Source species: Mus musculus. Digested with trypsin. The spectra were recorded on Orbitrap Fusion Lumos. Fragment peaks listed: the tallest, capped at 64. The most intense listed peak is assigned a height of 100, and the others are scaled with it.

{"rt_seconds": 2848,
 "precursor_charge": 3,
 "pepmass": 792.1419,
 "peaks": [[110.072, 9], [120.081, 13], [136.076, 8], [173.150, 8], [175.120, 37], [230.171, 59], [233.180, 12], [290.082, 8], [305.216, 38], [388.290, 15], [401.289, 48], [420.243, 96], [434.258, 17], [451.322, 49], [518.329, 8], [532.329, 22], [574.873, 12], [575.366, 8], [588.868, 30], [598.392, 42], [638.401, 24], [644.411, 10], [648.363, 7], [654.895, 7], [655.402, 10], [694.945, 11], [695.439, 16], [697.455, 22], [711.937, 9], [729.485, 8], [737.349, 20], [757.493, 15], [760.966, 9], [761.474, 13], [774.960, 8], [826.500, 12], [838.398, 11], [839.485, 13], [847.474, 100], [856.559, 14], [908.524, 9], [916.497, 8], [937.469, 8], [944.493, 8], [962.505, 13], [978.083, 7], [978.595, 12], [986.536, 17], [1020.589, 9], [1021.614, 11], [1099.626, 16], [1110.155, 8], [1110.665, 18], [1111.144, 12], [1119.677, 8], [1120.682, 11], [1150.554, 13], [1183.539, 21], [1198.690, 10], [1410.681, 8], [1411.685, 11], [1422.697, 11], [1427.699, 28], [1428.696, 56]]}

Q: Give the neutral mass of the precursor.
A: From (m/z − 1.00728) × 3 we get 2373.404 Da.

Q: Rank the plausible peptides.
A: (+304.21)-DPNK(+304.21)LVLC(+57.02)EVFK(+304.21)
Probability correct: 0.99

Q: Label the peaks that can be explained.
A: b1 420.24; y1 451.32; y2 598.39; cleaved tag 305.22; b5^2 588.87; b6^2 638.40; y3 697.46; b4^2 532.33; y5 986.54; y6 1099.63; PNK(+304.21)L internal 757.49; PNK(+304.21)LV internal 856.56; immonium F 120.08; b9^2 839.49; y4 826.50; b7^2 694.95; PNK(+304.21) internal 644.41; y7 1198.69; b8^2 774.96; y11^2 978.08

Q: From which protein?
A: Glutamine synthetase (Glul, P15105), residues 92 to 103.

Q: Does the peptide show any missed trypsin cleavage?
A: The enzyme failed to cut after K4, giving a count of 1.